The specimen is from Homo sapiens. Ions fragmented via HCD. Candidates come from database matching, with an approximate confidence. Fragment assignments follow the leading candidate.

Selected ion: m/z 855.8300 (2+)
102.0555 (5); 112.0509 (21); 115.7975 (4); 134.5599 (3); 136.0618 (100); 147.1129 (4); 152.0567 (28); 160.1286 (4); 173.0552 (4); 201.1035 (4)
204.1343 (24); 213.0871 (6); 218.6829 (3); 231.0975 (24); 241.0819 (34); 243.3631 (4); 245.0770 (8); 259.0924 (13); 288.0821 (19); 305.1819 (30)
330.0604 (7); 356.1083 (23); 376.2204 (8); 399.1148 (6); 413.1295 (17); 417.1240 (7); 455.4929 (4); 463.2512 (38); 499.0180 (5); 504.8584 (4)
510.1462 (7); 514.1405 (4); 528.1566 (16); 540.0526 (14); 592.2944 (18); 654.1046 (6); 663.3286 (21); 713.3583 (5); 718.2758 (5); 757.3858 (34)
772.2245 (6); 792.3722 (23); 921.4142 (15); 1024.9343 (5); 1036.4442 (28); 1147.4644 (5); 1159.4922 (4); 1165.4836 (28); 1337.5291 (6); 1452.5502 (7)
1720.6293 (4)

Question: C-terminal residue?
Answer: It is lysine (K).

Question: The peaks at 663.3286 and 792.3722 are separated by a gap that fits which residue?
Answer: The spacing of 129.0436 matches glutamate (E), whose residue mass is 129.0426.

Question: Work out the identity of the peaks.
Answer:
102.06	a(1)
147.11	y(1)
173.06	DG internal
204.13	y(2)
231.10	a(2)
241.08	b(2)-H2O
245.08	ED internal
259.09	b(2)
288.08	DGD internal
305.18	y(3)
356.11	b(3)-H2O
376.22	y(4)
413.13	b(4)-H2O
417.12	EDGD internal
463.25	y(5)
528.16	b(5)-H2O
592.29	y(6)
663.33	y(7)
718.28	y(14)-NH3++
772.22	b(7)-H2O
792.37	y(8)
921.41	y(9)
1036.44	y(10)
1147.46	y(11)-H2O
1165.48	y(11)
1337.53	y(13)
1452.55	y(14)

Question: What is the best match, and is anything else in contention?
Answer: EEDGDEDEEAESATGK [99%]

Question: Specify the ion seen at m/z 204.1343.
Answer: m/z 204.1343, ion y(2), the last 2 residues (GK), charge 1+.

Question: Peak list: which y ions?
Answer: y1, y2, y3, y4, y5, y6, y7, y8, y9, y10, y11, y13 and y14.